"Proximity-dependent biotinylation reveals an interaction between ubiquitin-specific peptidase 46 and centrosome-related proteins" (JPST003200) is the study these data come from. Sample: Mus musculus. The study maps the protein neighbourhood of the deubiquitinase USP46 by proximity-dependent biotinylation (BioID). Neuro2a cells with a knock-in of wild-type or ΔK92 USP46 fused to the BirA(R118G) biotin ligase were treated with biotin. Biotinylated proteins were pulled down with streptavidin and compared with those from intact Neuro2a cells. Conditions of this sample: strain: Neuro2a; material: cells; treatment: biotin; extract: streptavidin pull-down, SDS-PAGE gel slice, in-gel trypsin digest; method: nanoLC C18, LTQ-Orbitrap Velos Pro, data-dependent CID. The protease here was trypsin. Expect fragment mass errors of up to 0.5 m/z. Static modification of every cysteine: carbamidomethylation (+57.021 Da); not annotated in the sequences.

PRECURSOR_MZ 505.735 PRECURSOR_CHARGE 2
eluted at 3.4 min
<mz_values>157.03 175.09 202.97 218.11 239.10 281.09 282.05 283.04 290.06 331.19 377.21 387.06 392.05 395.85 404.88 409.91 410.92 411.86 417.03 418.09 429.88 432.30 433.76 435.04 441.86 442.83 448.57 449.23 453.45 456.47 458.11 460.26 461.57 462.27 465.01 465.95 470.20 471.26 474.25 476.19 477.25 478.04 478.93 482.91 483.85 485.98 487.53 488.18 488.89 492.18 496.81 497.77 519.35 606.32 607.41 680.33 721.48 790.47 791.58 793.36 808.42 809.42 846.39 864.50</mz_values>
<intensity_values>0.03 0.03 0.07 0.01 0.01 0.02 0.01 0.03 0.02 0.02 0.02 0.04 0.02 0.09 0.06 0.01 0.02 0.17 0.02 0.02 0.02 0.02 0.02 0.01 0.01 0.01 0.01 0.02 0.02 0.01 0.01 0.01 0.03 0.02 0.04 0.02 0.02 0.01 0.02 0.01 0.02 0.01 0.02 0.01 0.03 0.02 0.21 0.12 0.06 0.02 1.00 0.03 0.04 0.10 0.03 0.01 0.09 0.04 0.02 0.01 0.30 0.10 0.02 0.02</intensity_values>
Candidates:
- SDSDSSTLAK - near certain, 99%
Molecular formula: C39H67N11O20
Intensity explained: 63%
Backbone bonds with an ion: 7 of 9
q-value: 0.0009
From protein: Protein WWC2 (Wwc2, Q6NXJ0)
Protein positions: 1015-1024
Organism: Mus musculus
Neutral mass: 1009.455 Da
Order not fixed by the main ion series: T7-A9
Ions assigned: 432.30 [y4]; 519.35 [y5]; 606.32 [y6]; 721.48 [y7]; 808.42 [y8]; 404.88 [y8++]; 462.27 [y9++]; 202.97 [b2]; 290.06 [b3]; 492.18 [b5]; 864.50 [b9]; 790.47 [y8-H2O]; 395.85 [y8-H2O++]; 387.06 [b4-H2O]; 474.25 [b5-H2O]; 846.39 [b9-H2O]; 175.09 [a2]; 496.81 [prec-H2O++]; 607.41 [y6 isotope]; 791.58 [y8-H2O isotope]; 809.42 [y8 isotope]